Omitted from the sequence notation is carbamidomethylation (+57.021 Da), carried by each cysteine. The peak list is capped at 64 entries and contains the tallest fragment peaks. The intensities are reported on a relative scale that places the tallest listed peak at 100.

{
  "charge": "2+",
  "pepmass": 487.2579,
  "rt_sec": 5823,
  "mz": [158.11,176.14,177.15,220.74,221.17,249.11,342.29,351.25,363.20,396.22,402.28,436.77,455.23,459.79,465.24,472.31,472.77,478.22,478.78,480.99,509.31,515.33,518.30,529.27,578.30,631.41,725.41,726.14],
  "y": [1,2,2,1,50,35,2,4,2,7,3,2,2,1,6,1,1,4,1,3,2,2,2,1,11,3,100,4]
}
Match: TFFLNFGK
Estimated probability: 99%
Lower-ranked matches: none close
Formula: C49H68N10O11; Error: -5.8 ppm; Cleavages seen: 4 of 7; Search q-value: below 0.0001; Protein: TolA protein (AB1Y20_022937, A0AB34JES2); Residues: 499-506; Measured neutral mass: 972.501 Da; Stretches of unproven order: T1-F2, F6-K8
Assigned peaks: 351.25 is y(3); 465.24 is y(4); 578.30 is y(5); 725.41 is y(6); 249.11 is b(2); 396.22 is b(3); 509.31 is b(4); 221.17 is a(2); 478.22 is parent-H2O++

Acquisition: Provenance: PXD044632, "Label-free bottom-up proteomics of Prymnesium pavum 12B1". The sample derives from Prymnesium parvum. Recorded for this sample: strain: 12B1; material: lyophilized cell pellet; extract: tryptic peptides (urea/SDS lysate). The digesting enzyme was trypsin. The mass spectrometer used was Orbitrap Fusion, with CID as the fragmentation method. Low-resolution MS/MS; allow 0.5 m/z on fragment masses.